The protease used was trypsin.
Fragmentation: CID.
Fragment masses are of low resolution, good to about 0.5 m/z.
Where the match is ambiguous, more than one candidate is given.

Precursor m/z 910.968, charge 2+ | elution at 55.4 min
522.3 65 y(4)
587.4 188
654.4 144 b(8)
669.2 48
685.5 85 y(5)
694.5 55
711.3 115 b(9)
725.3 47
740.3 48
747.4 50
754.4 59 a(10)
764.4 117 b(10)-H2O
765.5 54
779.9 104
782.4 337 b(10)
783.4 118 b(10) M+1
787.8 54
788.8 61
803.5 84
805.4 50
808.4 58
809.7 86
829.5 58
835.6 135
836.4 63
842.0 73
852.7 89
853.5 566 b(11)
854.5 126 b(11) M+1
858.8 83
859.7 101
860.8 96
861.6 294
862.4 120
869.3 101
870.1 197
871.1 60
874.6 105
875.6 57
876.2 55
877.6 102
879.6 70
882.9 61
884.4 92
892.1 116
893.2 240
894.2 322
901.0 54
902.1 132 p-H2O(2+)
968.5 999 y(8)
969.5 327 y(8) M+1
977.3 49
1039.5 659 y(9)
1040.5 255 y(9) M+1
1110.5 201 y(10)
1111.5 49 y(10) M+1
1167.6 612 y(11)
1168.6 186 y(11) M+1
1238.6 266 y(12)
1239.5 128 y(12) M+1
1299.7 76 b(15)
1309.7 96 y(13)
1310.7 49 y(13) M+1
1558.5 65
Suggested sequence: AIGAAQAAGAAPDAYYALR (confident, 99%)
Mods: none
Molecular formula: C81H125N23O25
Calculated mass: 1819.9217 Da
Explained intensity: 60%
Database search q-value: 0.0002
Observed mass: 1819.921 Da
Residues the ladder does not order: A1-Q6, P12-A14, Y16-R19